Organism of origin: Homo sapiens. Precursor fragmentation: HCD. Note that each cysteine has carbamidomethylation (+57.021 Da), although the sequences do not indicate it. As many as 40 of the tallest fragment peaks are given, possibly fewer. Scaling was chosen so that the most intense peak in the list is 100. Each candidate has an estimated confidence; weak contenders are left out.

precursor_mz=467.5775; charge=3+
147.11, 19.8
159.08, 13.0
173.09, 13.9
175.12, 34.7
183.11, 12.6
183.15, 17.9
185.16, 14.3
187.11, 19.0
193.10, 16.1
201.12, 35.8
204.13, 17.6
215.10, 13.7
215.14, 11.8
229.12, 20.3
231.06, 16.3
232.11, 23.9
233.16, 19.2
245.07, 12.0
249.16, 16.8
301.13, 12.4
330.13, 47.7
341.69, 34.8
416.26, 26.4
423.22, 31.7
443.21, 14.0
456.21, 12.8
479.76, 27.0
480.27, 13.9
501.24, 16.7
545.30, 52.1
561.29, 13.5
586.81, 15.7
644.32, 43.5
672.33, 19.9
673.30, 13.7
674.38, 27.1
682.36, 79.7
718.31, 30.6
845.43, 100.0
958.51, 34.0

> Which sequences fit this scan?
* IDDVIYHEAAVR (high)

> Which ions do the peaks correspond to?
175.12 -> y1 +R, 416.26 -> y4 +AAV, 545.30 -> y5 +E, 682.36 -> y6 +H, 341.69 -> y6²⁺, 845.43 -> y7 +Y, 423.22 -> y7²⁺, 958.51 -> y8 +I, 479.76 -> y8²⁺, 586.81 -> y10²⁺ +DV, 644.32 -> y11²⁺ +D, 229.12 -> b2 +ID, 443.21 -> b4 +DV, 201.12 -> a2, 187.11 -> internal DV-CO, 215.10 -> internal DV, 231.06 -> internal DD, 301.13 -> internal YH, 330.13 -> internal DDV

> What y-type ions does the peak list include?
y1, y4, y5, y6, y7, y8, y10 and y11.

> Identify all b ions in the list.
b2 and b4.